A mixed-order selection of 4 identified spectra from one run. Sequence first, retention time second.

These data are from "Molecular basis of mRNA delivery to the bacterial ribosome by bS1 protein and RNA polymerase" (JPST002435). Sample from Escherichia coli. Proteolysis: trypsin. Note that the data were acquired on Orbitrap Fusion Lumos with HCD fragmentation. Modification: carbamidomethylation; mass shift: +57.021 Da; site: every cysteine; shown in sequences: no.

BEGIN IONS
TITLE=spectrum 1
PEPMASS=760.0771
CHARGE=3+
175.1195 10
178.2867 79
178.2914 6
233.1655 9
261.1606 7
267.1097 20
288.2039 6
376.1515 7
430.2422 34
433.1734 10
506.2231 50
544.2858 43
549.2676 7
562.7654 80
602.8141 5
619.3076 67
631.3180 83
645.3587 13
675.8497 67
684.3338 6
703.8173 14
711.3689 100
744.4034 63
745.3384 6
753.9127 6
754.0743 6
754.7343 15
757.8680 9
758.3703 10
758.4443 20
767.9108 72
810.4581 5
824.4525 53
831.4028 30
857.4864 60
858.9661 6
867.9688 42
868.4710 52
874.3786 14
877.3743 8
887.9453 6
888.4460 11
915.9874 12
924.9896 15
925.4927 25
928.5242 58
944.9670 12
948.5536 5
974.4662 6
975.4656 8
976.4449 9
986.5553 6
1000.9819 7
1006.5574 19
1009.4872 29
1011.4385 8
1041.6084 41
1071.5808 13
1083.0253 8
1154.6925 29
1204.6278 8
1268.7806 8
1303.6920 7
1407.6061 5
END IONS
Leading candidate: HEFMTVEHLLLALLSNPSAR
Probability correct: 0.99
Other contenders: none close
Peaks accounted for: 711.3689 b(12) 2+, 631.3180 y(6), 562.7654 b(9) 2+, 767.9108 b(13) 2+, 619.3076 b(10) 2+, 675.8497 b(11) 2+, 744.4034 y(7), 857.4864 y(8), 928.5242 y(9), 824.4525 b(14) 2+, 868.4710 b(15) 2+ 13C, 506.2231 b(8) 2+, 544.2858 y(5), 867.9688 b(15) 2+, 1041.6084 y(10), 430.2422 y(4), 1154.6925 y(11), 925.4927 b(16) 2+ 13C, 758.4443 y(14)-H2O 2+, 267.1097 b(2), 1006.5574 y(18) 2+, 924.9896 b(16) 2+, 874.3786 b(7), 915.9874 b(16)-H2O 2+, 175.1195 y(1), 1011.4385 b(8), 858.9661 b(15)-H2O 2+, 754.0743 precursor-H2O 3+, 745.3384 b(6)
Recorded at 91.7 min

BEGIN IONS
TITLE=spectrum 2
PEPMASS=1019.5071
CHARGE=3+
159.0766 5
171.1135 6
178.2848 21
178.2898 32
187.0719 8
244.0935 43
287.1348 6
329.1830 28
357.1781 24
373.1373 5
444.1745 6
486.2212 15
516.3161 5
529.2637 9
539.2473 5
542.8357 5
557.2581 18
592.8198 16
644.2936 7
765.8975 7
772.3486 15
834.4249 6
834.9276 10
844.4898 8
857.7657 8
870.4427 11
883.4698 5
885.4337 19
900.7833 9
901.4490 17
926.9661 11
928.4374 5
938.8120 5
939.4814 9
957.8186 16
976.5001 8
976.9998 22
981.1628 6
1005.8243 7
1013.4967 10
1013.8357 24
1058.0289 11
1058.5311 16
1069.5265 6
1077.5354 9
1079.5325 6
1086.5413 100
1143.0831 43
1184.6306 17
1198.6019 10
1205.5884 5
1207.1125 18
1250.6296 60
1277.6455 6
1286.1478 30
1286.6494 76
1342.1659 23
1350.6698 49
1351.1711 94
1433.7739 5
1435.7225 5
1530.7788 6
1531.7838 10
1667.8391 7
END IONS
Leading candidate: DAGIEASQIGYVNAHGTSTPAGDKAEAQAVK
Probability correct: 0.99
Other contenders: none close
Peaks accounted for: 1086.5413 y(22) 2+, 1351.1711 y(27) 2+ 13C, 1286.6494 y(26) 2+ 13C, 1250.6296 y(25) 2+, 1350.6698 y(27) 2+, 244.0935 b(3), 1143.0831 y(23) 2+, 1286.1478 y(26) 2+, 329.1830 a(4), 357.1781 b(4), 1013.8357 precursor-NH3 3+, 1342.1659 y(27)-NH3 2+, 885.4337 b(9), 557.2581 b(6), 1207.1125 y(24) 2+, 1184.6306 y(12), 1058.5311 y(21) 2+ 13C, 592.8198 y(12) 2+, 772.3486 b(8), 486.2212 b(5), 926.9661 y(19) 2+, 1058.0289 y(21) 2+, 1198.6019 y(24)-NH3 2+, 834.9276 y(17) 2+ 13C, 1531.7838 y(16) 13C, 1013.4967 precursor-H2O 3+, 1077.5354 y(22)-H2O 2+, 529.2637 a(6), 187.0719 b(2), 976.5001 y(20) 2+, 844.4898 y(8), 1667.8391 y(17), 644.2936 b(7), 765.8975 y(16) 2+, 287.1348 internal-ASQ, 834.4249 y(17) 2+, 171.1135 internal-GI, 1530.7788 y(16), 981.1628 y(30) 3+, 1277.6455 y(26)-NH3 2+, 159.0766 a(2), 516.3161 y(5), 1435.7225 y(29) 2+, 539.2473 b(6)-H2O, 928.4374 b(19)-NH3 2+
Recorded at 31.2 min

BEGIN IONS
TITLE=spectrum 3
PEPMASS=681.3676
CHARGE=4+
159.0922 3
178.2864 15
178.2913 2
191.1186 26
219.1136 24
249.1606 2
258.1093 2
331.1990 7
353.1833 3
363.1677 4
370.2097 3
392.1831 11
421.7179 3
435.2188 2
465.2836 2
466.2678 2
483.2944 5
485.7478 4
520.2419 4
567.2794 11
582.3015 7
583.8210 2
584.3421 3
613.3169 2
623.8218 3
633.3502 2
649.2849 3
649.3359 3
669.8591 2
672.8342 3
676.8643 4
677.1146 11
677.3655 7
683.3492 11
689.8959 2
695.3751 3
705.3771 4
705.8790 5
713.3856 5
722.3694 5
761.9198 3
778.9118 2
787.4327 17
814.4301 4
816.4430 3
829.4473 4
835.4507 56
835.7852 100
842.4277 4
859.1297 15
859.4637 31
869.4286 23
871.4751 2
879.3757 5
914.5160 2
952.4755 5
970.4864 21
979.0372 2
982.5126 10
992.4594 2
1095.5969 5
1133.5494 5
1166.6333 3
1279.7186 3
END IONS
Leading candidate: FAGSPLGHEFTSLVLALLWTGGHPSK
Probability correct: 0.99
Other contenders: none close
Peaks accounted for: 835.7852 y(24) 3+ 13C, 835.4507 y(24) 3+, 859.4637 y(25) 3+ 13C, 191.1186 a(2), 219.1136 b(2), 869.4286 y(8), 787.4327 y(22) 3+, 859.1297 y(25) 3+, 677.1146 precursor-NH3 4+, 683.3492 y(7), 982.5126 y(9), 331.1990 y(3), 582.3015 y(6), 677.3655 precursor-NH3 4+ 13C, 722.3694 b(14) 2+, 1095.5969 y(10), 676.8643 precursor-H2O 4+, 363.1677 b(4), 814.4301 b(16) 2+, 816.4430 y(23) 3+, 159.0922 imm(W), 1166.6333 y(11), 672.8342 b(13) 2+, 1279.7186 y(12), 689.8959 y(13) 2+, 583.8210 y(11) 2+, 778.9118 b(15) 2+, 435.2188 y(8) 2+
Recorded at 96.7 min

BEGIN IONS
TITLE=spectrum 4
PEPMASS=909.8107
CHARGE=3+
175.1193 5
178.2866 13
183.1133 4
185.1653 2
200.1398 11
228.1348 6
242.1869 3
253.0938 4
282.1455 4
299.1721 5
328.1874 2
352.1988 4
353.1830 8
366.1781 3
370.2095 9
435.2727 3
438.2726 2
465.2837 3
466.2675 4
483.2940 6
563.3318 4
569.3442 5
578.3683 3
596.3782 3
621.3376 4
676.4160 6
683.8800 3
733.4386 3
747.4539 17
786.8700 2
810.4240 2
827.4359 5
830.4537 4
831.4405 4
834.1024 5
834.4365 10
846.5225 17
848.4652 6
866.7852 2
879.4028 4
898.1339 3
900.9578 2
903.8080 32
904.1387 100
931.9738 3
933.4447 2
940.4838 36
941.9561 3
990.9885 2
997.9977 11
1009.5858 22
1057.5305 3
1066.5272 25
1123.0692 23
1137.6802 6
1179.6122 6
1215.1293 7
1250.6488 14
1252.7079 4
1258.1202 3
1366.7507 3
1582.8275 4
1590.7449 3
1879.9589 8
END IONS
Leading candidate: QVAAILHDPEASENDKYVALQFLR
Probability correct: 0.99
Other contenders: none close
Peaks accounted for: 904.1387 precursor-NH3 3+, 940.4838 y(16) 2+, 903.8080 precursor-H2O 3+, 1066.5272 y(18) 2+, 1123.0692 y(19) 2+, 1009.5858 y(8), 846.5225 y(7), 747.4539 y(6), 1250.6488 y(22) 2+, 200.1398 a(2), 997.9977 y(17) 2+, 834.4365 y(22) 3+ 13C, 370.2095 b(4), 1879.9589 y(16), 353.1830 b(4)-NH3, 1215.1293 y(21) 2+, 228.1348 b(2), 483.2940 b(5), 676.4160 y(5), 1179.6122 y(20) 2+, 1137.6802 y(9), 848.4652 b(8), 299.1721 b(3), 834.1024 y(22) 3+, 569.3442 y(9) 2+, 175.1193 y(1), 827.4359 y(14) 2+, 563.3318 y(4), 831.4405 b(8)-NH3, 253.0938 internal-HD, 352.1988 b(4)-H2O, 466.2675 b(5)-NH3, 830.4537 b(8)-H2O, 282.1455 b(3)-NH3, 1252.7079 y(10), 1582.8275 y(13), 1057.5305 b(10)-NH3, 1366.7507 y(11), 733.4386 b(7), 366.1781 internal-LHD, 1590.7449 b(15), 435.2727 y(3), 931.9738 y(16)-NH3 2+, 465.2837 b(5)-H2O, 596.3782 b(6), 578.3683 b(6)-H2O, 683.8800 y(11) 2+, 786.8700 b(15)-H2O 2+, 810.4240 y(21) 3+, 990.9885 b(18) 2+
Recorded at 57.8 min